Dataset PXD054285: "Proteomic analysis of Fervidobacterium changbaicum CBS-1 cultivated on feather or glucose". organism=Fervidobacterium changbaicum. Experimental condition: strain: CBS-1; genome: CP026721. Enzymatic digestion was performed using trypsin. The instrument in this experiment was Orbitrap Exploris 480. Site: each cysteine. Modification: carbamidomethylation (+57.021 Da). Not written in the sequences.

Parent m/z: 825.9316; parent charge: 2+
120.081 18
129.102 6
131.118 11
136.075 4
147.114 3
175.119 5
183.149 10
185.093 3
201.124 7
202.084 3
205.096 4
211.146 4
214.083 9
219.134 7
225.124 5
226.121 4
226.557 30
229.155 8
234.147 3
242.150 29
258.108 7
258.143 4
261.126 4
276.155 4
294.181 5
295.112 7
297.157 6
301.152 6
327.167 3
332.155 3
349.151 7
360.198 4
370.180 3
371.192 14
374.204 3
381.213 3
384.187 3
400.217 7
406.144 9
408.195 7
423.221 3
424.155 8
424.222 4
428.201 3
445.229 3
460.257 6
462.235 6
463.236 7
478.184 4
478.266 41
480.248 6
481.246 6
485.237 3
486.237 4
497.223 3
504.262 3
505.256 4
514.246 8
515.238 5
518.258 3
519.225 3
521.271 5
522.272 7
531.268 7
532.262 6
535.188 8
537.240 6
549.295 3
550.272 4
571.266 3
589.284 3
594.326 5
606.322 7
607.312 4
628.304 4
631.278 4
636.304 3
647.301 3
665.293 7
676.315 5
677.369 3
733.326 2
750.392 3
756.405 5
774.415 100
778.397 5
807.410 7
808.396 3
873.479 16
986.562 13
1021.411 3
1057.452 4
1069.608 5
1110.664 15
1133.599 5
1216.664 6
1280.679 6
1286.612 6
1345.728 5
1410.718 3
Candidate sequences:
1. IQEFM[Oxidation]LVPAGAPSFK [secure, 99%]
Mods: oxidation on M5
Theoretical neutral mass: 1649.8487 Da
Intensity explained: 51%
Cleavages seen: 13 of 14
Measured neutral mass: 1649.849 Da
Peak assignments: 120.081 = imm. F | 129.102 = y1-H2O | 147.114 = y1 | 185.093 = int. PS | 225.124 = b2-NH3 | 242.150 = b2 | 258.108 = int. QE | 261.126 = int. M[Oxidation]L | 294.181 = y2 | 295.112 = int. FM[Oxidation] | 297.157 = int. PAGA | 360.198 = int. M[Oxidation]LV | 371.192 = b3 | 381.213 = y3 | 406.144 = int. EFM[Oxidation]-H2O | 408.195 = int. FM[Oxidation]L | 424.155 = int. EFM[Oxidation] | 460.257 = y4-H2O | 478.266 = y4 | 518.258 = b4 | 537.240 = int. EFM[Oxidation]L | 549.295 = y5 | 606.322 = y6 | 665.293 = b5 | 677.369 = y7 | 756.405 = y8-H2O | 774.415 = y8 | 873.479 = y9 | 986.562 = y10 | 1069.608 = y11-CH4SO | 1133.599 = y11 | 1216.664 = y12-CH4SO | 1280.679 = y12